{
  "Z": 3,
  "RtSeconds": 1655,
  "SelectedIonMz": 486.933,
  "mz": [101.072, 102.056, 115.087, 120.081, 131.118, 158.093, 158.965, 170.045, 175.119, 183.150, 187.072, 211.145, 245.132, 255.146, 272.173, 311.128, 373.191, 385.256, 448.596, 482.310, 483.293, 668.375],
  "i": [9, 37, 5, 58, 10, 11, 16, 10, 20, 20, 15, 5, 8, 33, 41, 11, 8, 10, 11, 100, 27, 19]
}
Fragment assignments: 175.119 y(1); 272.173 y(2); 385.256 y(3); 482.310 y(4); 668.375 y(6); 373.191 b(3); 158.093 y(1)-NH3; 255.146 y(2)-NH3; 183.150 PL-CO internal; 187.072 GE internal; 211.145 PL internal; 245.132 ML internal; 101.072 Imm-Q; 102.056 Imm-E; 120.081 Imm-F
Assignment: IQMLSFAGEPLPR
Estimated confidence: 98%
Elemental formula: C66H107N17O18S | Calculated mass: 1457.7701 Da | Cleavages seen: 6 of 12 | Order not shown by the fragments: I1-M3, L4-A7, G8-E9

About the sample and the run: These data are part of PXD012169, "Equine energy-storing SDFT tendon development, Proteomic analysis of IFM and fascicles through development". organism=Equus caballus. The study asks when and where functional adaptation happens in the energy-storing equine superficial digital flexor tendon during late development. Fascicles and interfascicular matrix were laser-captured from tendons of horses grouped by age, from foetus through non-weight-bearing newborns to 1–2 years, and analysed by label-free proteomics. Sample conditions: material: superficial digital flexor tendon interfascicular matrix. The peptides result from digestion with trypsin. The instrument in this experiment was Q Exactive.